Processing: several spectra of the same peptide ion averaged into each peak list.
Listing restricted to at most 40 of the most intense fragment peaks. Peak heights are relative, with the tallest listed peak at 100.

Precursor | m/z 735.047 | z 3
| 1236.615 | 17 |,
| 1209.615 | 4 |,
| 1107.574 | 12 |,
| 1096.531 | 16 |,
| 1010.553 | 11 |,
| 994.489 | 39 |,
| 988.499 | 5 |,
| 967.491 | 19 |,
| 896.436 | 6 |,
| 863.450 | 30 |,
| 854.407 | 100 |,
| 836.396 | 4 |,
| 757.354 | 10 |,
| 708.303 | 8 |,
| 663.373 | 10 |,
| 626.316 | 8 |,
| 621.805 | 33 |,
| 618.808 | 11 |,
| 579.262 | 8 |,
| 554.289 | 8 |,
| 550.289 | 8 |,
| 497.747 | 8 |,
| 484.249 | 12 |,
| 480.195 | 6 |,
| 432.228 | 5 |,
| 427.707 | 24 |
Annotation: y5 (626.316), y6 (757.354), y7 (854.407), y7²⁺ (427.707), y8 (967.491), y8²⁺ (484.249), y9 (1096.531), y10 (1209.615), b5 (550.289), b6 (663.373), b8 (863.450), b8²⁺ (432.228), b9 (994.489), b9²⁺ (497.747), b10 (1107.574), b10²⁺ (554.289), b11 (1236.615), b11²⁺ (618.808), y7-H2O (836.396), internal PMNH (480.195), internal PMNHV (579.262), internal PMNHVE (708.303)
Possible peptides:
* VEIAHIAEMIELPMNHVEK (prob. 0.99)
PTMs: none
Elemental formula: C97H159N25O29S2
Matched intensity: 87%
Order not shown by the fragments: V1-H5, A7-E8, N15-K19

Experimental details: The sample was taken from Zea mays. Acquired with CID fragmentation.